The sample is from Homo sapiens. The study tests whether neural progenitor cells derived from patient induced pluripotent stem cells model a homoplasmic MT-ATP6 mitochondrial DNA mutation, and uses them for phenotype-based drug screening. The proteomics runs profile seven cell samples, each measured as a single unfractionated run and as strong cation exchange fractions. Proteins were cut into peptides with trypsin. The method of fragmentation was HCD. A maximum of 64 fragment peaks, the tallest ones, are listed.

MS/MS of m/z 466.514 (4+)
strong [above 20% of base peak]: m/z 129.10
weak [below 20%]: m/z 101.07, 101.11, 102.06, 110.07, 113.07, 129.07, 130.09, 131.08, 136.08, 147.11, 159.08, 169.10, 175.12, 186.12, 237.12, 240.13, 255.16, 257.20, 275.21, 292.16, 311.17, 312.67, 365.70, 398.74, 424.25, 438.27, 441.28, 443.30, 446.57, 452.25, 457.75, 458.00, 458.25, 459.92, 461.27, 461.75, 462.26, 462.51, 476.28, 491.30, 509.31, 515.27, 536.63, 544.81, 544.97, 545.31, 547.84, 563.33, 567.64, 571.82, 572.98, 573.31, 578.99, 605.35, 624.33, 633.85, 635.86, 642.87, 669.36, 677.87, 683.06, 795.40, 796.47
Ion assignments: 101.07 (immonium Q), 101.11 (a1), 102.06 (immonium E), 129.10 (y1-H2O), 130.09 (y1-NH3), 136.08 (immonium Y), 147.11 (y1), 240.13 (b2-NH3), 255.16 (y4^2), 257.20 (y2-H2O), 275.21 (y2), 311.17 (b3-NH3), 312.67 (y5^2), 424.25 (b4-NH3), 438.27 (y3), 441.28 (b4), 452.25 (b12^3), 462.26 (precursor-NH3^4), 462.51 (precursor-NH3^4 M+1), 491.30 (y4-H2O), 509.31 (y4), 563.33 (b10^2), 572.98 (b15^3), 578.99 (y15^3), 624.33 (y5), 669.36 (b12-NH3^2), 677.87 (b12^2), 795.40 (y7)
Assignment: KQALKEKELGNDAYKK
How sure: near certain
Calculated mass: 1862.0262 Da | From protein: Stress-induced-phosphoprotein 1 (STIP1, P31948) | Observed mass: 1862.027 Da | Order taken from the database: Q2-L4, K5-L9